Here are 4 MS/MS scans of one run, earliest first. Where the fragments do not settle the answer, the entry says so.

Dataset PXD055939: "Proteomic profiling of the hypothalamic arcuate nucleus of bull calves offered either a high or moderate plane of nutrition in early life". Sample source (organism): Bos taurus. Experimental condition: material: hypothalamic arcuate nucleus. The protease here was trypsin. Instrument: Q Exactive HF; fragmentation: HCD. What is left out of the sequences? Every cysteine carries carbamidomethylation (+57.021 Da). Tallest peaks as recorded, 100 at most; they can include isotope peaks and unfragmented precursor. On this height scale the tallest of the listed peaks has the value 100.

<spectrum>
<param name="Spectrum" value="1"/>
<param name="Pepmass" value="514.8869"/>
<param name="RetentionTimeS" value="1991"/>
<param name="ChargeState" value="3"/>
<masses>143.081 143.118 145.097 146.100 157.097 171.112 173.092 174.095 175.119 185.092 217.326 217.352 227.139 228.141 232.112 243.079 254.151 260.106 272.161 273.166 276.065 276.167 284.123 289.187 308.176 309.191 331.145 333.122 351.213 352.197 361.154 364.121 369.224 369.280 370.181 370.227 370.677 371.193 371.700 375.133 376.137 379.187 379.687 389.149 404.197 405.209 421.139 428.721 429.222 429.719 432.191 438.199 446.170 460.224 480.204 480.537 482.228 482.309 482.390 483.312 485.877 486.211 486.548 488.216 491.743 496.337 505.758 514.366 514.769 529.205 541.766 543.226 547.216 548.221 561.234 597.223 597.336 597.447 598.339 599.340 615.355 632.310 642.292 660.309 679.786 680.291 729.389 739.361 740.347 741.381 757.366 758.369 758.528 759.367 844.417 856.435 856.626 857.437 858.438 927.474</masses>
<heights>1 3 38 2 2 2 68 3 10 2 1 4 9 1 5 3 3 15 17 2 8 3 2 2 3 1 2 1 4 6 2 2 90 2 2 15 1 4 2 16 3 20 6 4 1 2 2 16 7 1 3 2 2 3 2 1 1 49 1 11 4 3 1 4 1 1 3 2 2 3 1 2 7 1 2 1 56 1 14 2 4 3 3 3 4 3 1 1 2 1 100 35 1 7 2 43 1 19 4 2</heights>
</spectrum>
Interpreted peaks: -
Likeliest peptide: not identified

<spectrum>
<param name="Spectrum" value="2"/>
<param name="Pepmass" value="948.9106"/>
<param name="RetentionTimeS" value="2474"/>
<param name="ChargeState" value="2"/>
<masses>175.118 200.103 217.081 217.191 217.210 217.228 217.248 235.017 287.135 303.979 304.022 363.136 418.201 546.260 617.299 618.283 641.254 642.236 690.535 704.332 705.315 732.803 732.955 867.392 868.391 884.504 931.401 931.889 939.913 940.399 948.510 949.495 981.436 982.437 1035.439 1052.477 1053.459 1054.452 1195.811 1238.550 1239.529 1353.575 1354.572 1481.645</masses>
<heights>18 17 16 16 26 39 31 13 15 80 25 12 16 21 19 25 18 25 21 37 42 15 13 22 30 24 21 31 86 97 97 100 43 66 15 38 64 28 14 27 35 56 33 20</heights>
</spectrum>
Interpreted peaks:
175.118,y1 +R
546.260,y4 +EQN
617.299,y5 +A
704.332,y6 +S
867.392,y7 +Y
981.436,y8 +N
1052.477,y9 +A
1238.550,y10 +W
1353.575,y11 +N(+0.98)
1481.645,y12 +Q
200.103,b2 +QA
287.135,b3 +S
1035.439,y9-NH3
732.803,y12-NH3²⁺
641.254,b6-H2O
642.236,b6-NH3
939.913,parent-H2O²⁺
940.399,parent-NH3²⁺
217.081,internal SE
1354.572,y11 iso1
Likeliest peptide: QASEQN(+0.98)WANYSAEQNR 0.95
Bonds covered: 12 of 15

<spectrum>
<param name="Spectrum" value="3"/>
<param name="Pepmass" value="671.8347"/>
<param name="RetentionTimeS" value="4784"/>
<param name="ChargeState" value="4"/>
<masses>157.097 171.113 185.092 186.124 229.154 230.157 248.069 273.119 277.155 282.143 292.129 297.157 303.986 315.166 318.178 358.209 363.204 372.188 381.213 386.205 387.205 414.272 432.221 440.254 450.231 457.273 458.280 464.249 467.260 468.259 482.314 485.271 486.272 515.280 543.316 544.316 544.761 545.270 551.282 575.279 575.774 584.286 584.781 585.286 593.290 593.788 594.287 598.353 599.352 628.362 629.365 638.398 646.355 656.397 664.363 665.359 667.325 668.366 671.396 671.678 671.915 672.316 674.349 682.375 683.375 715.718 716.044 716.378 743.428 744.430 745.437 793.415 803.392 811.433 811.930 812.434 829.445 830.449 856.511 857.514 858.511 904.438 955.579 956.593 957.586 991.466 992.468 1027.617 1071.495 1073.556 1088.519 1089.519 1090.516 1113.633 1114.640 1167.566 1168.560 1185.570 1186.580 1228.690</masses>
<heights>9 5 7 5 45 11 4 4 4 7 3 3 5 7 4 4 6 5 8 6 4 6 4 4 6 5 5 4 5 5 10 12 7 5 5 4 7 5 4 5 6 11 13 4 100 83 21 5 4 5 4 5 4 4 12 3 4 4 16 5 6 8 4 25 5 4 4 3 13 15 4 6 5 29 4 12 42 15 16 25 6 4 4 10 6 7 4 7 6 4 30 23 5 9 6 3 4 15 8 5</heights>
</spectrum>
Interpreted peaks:
482.314,y4
638.398,y6 +GV
856.511,y8 +FA
715.718,y20³⁺
248.069,b2 +CS
829.445,y15-H2O²⁺
667.325,parent-NH3⁴⁺
857.514,y8 iso1
858.511,y8 iso2
Likeliest peptide: CSYQPSVEGVHM(+15.99)VHVTFAGVPIPR picked at isotope +1 0.60 / CSYQP(+15.99)SVEGVHMVHVTFAGVPIPR picked at isotope +1 0.10
The site of the modification is ambiguous.

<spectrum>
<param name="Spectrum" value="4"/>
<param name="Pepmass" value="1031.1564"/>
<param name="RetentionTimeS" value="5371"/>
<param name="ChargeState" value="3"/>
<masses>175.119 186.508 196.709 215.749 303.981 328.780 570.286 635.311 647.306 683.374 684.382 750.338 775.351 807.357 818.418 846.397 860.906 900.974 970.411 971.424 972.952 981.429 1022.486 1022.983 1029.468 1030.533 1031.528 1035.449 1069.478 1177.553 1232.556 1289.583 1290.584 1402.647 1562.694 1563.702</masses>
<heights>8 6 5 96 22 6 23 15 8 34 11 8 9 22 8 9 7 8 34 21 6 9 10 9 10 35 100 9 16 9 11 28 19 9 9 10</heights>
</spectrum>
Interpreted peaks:
175.119,y1 +R
635.311,y6
750.338,y7 +D
807.357,y8 +G
970.411,y9 +Y
1069.478,y10 +V
1232.556,y11 +Y
1289.583,y12 +G
1402.647,y13 +I
1562.694,y14 +C
570.286,b6
683.374,b7 +I
647.306,internal PYSAVE
684.382,b7 iso1
1290.584,y12 iso1
1563.702,y14 iso1
Likeliest peptide: ALADAQIPYSAVEQACIGYVYGDSTSGQR picked at isotope +1 0.90
Bonds covered: 12 of 28; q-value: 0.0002